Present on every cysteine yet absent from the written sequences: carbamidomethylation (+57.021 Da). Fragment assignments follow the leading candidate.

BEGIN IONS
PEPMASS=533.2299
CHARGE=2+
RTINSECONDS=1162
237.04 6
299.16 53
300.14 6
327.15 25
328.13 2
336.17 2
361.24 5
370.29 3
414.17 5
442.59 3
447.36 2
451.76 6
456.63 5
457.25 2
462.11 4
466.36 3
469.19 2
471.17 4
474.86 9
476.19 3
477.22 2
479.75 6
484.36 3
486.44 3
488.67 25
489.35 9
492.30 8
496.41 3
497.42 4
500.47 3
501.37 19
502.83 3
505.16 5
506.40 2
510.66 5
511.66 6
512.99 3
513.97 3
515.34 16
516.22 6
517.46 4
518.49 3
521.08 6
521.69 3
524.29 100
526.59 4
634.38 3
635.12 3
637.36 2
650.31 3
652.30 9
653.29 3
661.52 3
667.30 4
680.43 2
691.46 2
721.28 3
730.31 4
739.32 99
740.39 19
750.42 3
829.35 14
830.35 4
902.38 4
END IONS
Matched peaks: y2 at 237.04 | a2 at 299.16 | b2 at 327.15 | y3 at 336.17 | b3 at 414.17 | b7^2 at 488.67 | y4 at 492.30 | parent-H2O^2 at 524.29 | y5 at 652.30 | y5 iso1 at 653.29 | y6-H2O at 721.28 | b5 at 730.31 | y6 at 739.32 | y6 iso1 at 740.39 | b6 at 829.35 | b6 iso1 at 830.35 | y7 at 902.38
Candidate peptides:
  YYSCRVM(ox)A | almost certain
Intensity explained: 65%; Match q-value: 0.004; Observed mass: 1064.445 Da; Stretches of unproven order: none

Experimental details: Conditions of this sample: run type: standard; material: synthetic tryptic peptide pool. Fragmentation by CID; spectra measured on Orbitrap Fusion ETD. Fragment m/z values are accurate only to about 0.5. No biological sample was used; the peptides were synthesised.